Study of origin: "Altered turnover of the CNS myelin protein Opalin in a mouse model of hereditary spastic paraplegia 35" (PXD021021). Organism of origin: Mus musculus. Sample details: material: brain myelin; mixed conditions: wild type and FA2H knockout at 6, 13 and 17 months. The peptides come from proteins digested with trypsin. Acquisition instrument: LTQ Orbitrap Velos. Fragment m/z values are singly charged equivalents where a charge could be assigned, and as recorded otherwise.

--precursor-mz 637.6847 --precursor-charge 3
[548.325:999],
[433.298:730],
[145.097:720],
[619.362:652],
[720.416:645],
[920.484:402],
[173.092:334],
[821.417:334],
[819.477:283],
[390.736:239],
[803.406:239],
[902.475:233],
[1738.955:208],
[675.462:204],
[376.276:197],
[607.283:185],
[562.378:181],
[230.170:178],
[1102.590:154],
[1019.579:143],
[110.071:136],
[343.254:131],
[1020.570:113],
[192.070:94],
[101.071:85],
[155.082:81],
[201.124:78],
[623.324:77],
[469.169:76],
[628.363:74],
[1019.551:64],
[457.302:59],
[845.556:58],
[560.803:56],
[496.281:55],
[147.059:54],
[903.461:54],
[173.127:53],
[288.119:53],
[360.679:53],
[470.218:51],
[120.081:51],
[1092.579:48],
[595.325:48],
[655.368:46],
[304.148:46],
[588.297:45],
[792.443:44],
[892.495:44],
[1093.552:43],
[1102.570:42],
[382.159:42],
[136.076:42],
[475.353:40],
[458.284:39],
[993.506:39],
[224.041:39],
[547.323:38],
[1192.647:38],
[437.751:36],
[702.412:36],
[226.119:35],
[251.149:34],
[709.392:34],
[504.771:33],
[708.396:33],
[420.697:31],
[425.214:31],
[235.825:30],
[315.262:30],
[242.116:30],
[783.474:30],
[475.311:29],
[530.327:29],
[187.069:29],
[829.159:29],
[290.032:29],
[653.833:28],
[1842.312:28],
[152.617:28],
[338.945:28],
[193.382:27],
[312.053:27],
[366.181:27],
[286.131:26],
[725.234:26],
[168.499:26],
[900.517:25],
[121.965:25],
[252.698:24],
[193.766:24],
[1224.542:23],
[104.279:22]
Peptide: TAPGSLDHITVVTADGK[TMT6plex] (99%)
Modifications: a TMT 6/10/11-plex tag on K17
Mass error: +0.6 ppm
Bonds covered: 8 of 16
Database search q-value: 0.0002
Species: Mus musculus
Order taken from the database: T1-A2, P3-T10
Peak assignments: 110.071: imm(H), 145.097: a2, 155.082: b2-18, 173.092: b2, 173.127: SL-28 internal, 201.124: SL internal, 226.119: APG internal, 230.170: cleaved tag, 251.149: HI internal, 288.119: TAD internal, 376.276: y1, 433.298: y2, 548.325: y3, 607.283: PGSLDH internal, 619.362: y4, 720.416: y5, 819.477: y6, 993.506: b10, 1092.579: b11, 1738.955: y15